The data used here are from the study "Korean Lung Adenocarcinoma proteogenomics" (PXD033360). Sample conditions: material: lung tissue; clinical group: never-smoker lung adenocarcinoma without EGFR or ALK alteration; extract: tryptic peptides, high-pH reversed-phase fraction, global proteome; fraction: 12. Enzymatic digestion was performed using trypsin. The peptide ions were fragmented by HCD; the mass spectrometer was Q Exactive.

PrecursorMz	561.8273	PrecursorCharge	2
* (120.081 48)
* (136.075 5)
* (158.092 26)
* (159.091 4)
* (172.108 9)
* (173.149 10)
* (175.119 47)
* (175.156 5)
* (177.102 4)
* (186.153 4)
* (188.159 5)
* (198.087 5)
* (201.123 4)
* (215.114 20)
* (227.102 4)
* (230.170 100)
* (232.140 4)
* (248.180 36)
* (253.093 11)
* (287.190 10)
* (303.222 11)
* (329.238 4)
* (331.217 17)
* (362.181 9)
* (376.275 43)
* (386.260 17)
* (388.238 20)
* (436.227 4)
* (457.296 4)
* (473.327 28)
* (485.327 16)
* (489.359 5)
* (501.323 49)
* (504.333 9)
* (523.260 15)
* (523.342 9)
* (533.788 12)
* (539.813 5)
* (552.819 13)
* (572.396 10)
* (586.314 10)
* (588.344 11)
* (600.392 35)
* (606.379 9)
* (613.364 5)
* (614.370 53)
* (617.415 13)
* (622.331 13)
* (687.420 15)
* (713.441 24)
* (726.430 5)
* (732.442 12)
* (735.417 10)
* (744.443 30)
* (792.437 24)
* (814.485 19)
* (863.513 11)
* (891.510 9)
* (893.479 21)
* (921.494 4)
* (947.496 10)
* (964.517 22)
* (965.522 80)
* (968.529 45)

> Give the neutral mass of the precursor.
1121.640 Da, i.e. (m/z − 1.00728) × 2.

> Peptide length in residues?
Residue count: 9.

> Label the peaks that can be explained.
imm F	120.081
y1-NH3	158.092
y1	175.119
y2-NH3	215.114
intact tag	230.170
y2	232.140
a1	303.222
b1	331.217
y3-NH3	362.181
b2	388.238
y4	436.227
a3	473.327
b3	501.323
y5	523.260
prec-H2O++	552.819
a4	572.396
b4	600.392
y6	622.331
b5	687.420
b6-H2O	726.430
y7	735.417
b6	744.443
y8	792.437
a7	863.513
b7	891.510

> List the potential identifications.
* (tmt)-TGIVSGFGR	99%

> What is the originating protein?
Coagulation factor X (F10, P00742), residues 358 to 366.

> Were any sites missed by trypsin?
Missed cleavages: none.